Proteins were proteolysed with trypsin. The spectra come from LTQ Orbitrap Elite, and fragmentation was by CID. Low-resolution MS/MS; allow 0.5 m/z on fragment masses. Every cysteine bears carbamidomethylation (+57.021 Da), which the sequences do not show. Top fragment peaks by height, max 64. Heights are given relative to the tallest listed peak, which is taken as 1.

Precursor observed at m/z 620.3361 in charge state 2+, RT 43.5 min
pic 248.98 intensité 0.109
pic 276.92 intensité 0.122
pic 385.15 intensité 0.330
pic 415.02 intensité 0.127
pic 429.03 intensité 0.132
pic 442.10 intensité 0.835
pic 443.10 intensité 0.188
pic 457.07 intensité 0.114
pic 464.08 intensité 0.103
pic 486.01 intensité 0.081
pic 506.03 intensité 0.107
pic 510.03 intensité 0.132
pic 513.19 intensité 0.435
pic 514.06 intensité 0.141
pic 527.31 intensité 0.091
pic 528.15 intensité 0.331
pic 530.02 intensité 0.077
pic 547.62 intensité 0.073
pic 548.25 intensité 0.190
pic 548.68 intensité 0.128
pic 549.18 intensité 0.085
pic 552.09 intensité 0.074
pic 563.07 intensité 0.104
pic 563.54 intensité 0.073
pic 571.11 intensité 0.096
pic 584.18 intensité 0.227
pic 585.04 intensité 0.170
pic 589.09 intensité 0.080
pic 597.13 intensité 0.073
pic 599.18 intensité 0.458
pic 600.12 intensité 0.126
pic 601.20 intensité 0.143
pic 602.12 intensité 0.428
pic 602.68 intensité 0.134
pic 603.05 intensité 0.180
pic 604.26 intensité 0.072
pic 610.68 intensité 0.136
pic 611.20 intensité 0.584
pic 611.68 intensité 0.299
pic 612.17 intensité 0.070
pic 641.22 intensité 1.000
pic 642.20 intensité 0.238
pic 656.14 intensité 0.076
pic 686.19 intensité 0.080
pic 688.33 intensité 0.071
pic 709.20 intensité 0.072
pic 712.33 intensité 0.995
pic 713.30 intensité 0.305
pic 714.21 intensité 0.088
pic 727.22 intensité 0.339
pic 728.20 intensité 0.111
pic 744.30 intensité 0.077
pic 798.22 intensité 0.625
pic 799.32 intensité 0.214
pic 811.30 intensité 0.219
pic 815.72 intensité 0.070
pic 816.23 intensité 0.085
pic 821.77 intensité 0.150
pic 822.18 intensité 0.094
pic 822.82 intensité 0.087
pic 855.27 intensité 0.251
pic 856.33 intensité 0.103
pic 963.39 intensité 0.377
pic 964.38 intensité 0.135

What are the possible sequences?
1. LDEAVAGAAGPLR (confident)

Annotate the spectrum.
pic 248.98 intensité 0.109 n/a
pic 276.92 intensité 0.122 n/a
pic 385.15 intensité 0.330 y3
pic 415.02 intensité 0.127 n/a
pic 429.03 intensité 0.132 b4
pic 442.10 intensité 0.835 y4
pic 443.10 intensité 0.188 y4 13C
pic 457.07 intensité 0.114 n/a
pic 464.08 intensité 0.103 n/a
pic 486.01 intensité 0.081 n/a
pic 506.03 intensité 0.107 n/a
pic 510.03 intensité 0.132 b5-H2O
pic 513.19 intensité 0.435 y5
pic 514.06 intensité 0.141 y5 13C
pic 527.31 intensité 0.091 n/a
pic 528.15 intensité 0.331 b5
pic 530.02 intensité 0.077 n/a
pic 547.62 intensité 0.073 n/a
pic 548.25 intensité 0.190 n/a
pic 548.68 intensité 0.128 n/a
pic 549.18 intensité 0.085 n/a
pic 552.09 intensité 0.074 n/a
pic 563.07 intensité 0.104 n/a
pic 563.54 intensité 0.073 y12++
pic 571.11 intensité 0.096 n/a
pic 584.18 intensité 0.227 y6
pic 585.04 intensité 0.170 n/a
pic 589.09 intensité 0.080 n/a
pic 597.13 intensité 0.073 n/a
pic 599.18 intensité 0.458 b6
pic 600.12 intensité 0.126 b6 13C
pic 601.20 intensité 0.143 n/a
pic 602.12 intensité 0.428 n/a
pic 602.68 intensité 0.134 n/a
pic 603.05 intensité 0.180 n/a
pic 604.26 intensité 0.072 n/a
pic 610.68 intensité 0.136 n/a
pic 611.20 intensité 0.584 prec-H2O++
pic 611.68 intensité 0.299 n/a
pic 612.17 intensité 0.070 n/a
pic 641.22 intensité 1.000 y7
pic 642.20 intensité 0.238 y7 13C
pic 656.14 intensité 0.076 b7
pic 686.19 intensité 0.080 n/a
pic 688.33 intensité 0.071 n/a
pic 709.20 intensité 0.072 b8-H2O
pic 712.33 intensité 0.995 y8
pic 713.30 intensité 0.305 y8 13C
pic 714.21 intensité 0.088 n/a
pic 727.22 intensité 0.339 b8
pic 728.20 intensité 0.111 b8 13C
pic 744.30 intensité 0.077 n/a
pic 798.22 intensité 0.625 b9
pic 799.32 intensité 0.214 b9 13C
pic 811.30 intensité 0.219 y9
pic 815.72 intensité 0.070 n/a
pic 816.23 intensité 0.085 n/a
pic 821.77 intensité 0.150 n/a
pic 822.18 intensité 0.094 n/a
pic 822.82 intensité 0.087 n/a
pic 855.27 intensité 0.251 b10
pic 856.33 intensité 0.103 b10 13C
pic 963.39 intensité 0.377 n/a
pic 964.38 intensité 0.135 n/a

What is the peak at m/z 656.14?
At m/z 656.14 the ion is b7, which denotes the first 7 residues (LDEAVAG), charge 1+.

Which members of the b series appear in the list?
b4, b5, b6, b7, b8, b9 and b10.